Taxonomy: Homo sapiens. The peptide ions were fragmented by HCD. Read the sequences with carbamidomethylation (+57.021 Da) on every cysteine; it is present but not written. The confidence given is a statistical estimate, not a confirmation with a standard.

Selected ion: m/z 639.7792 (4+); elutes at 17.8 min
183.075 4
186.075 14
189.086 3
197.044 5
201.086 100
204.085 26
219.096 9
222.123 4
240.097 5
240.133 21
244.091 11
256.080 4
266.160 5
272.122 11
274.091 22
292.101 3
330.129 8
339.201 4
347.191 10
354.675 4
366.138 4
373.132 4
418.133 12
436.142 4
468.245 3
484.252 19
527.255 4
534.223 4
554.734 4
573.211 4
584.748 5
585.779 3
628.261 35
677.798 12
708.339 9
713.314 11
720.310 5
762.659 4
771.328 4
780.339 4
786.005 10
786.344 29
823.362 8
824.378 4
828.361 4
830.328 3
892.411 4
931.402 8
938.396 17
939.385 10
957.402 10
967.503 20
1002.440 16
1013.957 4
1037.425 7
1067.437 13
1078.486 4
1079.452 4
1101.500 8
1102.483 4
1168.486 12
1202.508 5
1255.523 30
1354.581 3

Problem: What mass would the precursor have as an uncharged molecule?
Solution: A neutral mass of 2555.088 Da follows from (m/z − 1.00728) × 4.

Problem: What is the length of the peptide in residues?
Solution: 23 residues long.

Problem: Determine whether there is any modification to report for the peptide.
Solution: Modifications to report: none.

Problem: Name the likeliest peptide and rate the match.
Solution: AEAEENEKETAVSTEDDSHHKAE
Estimated confidence: 99%

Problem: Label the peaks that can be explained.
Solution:
- 219.096: y2
- 347.191: y3
- 484.252: y4
- 708.339: y6
- 354.675: y6(2+)
- 823.362: y7
- 938.396: y8
- 1067.437: y9
- 534.223: y9(2+)
- 1168.486: y10
- 584.748: y10(2+)
- 1255.523: y11
- 628.261: y11(2+)
- 1354.581: y12
- 677.798: y12(2+)
- 713.314: y13(2+)
- 828.361: y15(2+)
- 892.411: y16(2+)
- 1013.957: y18(2+)
- 1078.486: y19(2+)
- 786.005: y21(3+)
- 201.086: b2
- 272.122: b3
- 1202.508: b11
- 183.075: b2-18
- 189.086: internal ST
- 244.091: internal EN
- 266.160: internal HK
- 330.129: internal EAE
- 373.132: internal EEN

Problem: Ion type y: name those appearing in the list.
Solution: y2, y3, y4, y6, y7, y8, y9, y10, y11, y12, y13, y15, y16, y18, y19 and y21.

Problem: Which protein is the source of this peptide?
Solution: SPARC-like protein 1 (SPARCL1, Q14515), residues 47 to 69.

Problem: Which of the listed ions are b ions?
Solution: b2, b3 and b11.